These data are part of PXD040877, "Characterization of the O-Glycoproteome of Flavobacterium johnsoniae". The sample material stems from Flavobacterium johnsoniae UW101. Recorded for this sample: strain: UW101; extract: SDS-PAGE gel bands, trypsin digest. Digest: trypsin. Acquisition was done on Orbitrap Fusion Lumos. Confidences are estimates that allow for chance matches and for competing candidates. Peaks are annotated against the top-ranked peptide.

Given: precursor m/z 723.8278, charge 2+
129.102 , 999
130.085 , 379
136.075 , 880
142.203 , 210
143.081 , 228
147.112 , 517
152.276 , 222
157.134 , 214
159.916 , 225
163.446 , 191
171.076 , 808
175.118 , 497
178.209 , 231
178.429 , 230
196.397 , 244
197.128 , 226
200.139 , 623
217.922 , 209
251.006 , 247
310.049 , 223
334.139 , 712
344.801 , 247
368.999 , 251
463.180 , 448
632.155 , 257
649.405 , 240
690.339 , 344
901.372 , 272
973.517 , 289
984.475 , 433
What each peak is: y1 (147.11) | y6 (690.34) | y8 (984.48) | b2 (171.08) | b3 (334.14) | b4 (463.18) | y1-H2O (129.10) | y1-NH3 (130.09) | a2 (143.08) | imm Y (136.08)
Best candidate: (+26)-SGYEFFEKDGNK
Assignment confidence: 35%
Not ruled out: n/a
Precursor neutral mass: 1445.641 Da